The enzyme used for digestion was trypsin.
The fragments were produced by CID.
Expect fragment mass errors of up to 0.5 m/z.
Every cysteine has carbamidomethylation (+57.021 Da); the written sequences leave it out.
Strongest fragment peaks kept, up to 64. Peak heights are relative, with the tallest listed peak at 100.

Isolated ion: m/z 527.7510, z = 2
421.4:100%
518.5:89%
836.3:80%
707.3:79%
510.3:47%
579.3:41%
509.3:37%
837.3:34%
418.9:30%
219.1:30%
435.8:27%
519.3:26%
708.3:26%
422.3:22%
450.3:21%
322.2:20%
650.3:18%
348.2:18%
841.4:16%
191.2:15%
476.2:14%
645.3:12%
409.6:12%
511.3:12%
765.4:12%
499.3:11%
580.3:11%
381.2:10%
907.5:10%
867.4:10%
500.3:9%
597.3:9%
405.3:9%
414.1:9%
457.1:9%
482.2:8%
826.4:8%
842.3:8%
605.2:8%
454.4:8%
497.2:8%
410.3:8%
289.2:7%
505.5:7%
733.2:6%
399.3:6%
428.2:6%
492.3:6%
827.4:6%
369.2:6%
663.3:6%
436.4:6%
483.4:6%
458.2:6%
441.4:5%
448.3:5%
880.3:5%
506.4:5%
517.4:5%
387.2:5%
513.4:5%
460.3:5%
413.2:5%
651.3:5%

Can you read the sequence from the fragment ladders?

Precursor neutral mass is 1053.487 Da (m/z 527.7510, charge state 2+).

In the y series, reading runs from the C-terminus and begins at water plus a proton (19.018):
y2 322.2: +303.2 = maybe F + R, or M(+15.99) + R; order not shown
y3 450.3: +128.1 = K/Q
y4 579.3: +129.0 = E
y5 650.3: +71.0 = A
y6 707.3: +57.0 = G
y7 836.3: +129.0 = E
y8 907.5: +71.2 = A
From: last y ion; to: whole peptide (MH+); difference: 147.0 = F

We read the b series from the N-terminus, starting from a proton (1.007):
b2 219.1: +218.1 = maybe A + F, or A + M(+15.99), or M + S; order not shown
b3 348.2: +129.1 = E
b? 476.2: +128.0 = maybe K/Q, or A + G; order not shown
b? 605.2: +129.0 = E
b? 733.2: +128.0 = K/Q
b? 880.3: +147.1 = F
Delta (MH+ - H2O - last b): 156.2 = R

Sequence matched: FAEGAEQFR (theoretical mass 1053.488 Da). Note that the steps do not separate K from Q.

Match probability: 99%
What each peak is: 191.2: a2 | 219.1: b2 | 322.2: y2 | 348.2: b3 | 387.2: b4-H2O | 418.9: y7^2 | 448.3: a5 | 450.3: y3 | 454.4: y8^2 | 476.2: b5 | 518.5: prec-H2O^2 | 579.3: y4 | 580.3: y4 13C | 605.2: b6 | 650.3: y5 | 651.3: y5 13C | 707.3: y6 | 708.3: y6 13C | 733.2: b7 | 836.3: y7 | 837.3: y7 13C | 880.3: b8 | 907.5: y8